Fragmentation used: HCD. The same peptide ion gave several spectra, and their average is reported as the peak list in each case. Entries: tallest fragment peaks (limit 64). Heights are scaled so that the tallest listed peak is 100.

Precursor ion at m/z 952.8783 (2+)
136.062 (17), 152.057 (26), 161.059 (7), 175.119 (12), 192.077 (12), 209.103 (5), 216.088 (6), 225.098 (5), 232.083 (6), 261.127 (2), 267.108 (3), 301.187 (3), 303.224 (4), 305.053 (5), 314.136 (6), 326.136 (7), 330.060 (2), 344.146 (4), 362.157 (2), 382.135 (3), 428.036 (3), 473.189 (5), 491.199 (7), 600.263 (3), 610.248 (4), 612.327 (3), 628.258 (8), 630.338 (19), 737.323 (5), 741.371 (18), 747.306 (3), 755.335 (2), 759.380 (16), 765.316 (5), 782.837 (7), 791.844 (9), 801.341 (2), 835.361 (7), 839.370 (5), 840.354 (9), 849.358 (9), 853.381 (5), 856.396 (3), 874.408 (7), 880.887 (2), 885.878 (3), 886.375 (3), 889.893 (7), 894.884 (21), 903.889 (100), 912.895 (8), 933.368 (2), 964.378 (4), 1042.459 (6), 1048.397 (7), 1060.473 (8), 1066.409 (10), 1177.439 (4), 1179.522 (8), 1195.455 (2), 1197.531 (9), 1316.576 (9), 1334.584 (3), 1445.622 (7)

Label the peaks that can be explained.
* 175.12 = y1
* 209.10 = int HA
* 225.10 = b2
* 267.11 = int HE
* 344.15 = b3-18
* 362.16 = b3
* 473.19 = b4-18
* 491.20 = b4
* 630.34 = y5
* 741.37 = y6-18
* 759.38 = y6
* 856.40 = y7-18
* 874.41 = y7
* 903.89 = p-98^2
* 1042.46 = y9-18
* 1060.47 = y9
* 1179.52 = y10-18
* 1197.53 = y10

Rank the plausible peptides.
{"HSHEH(+79.97)HADDEPC(+57.02)VVR": "almost certain, 99%"}

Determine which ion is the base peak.
m/z 903.889 is assigned as p-98^2, that is, the whole peptide after loss of phosphoric acid.

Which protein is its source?
Glutamate--tRNA ligase (gltX, P04805), residues 127 to 141.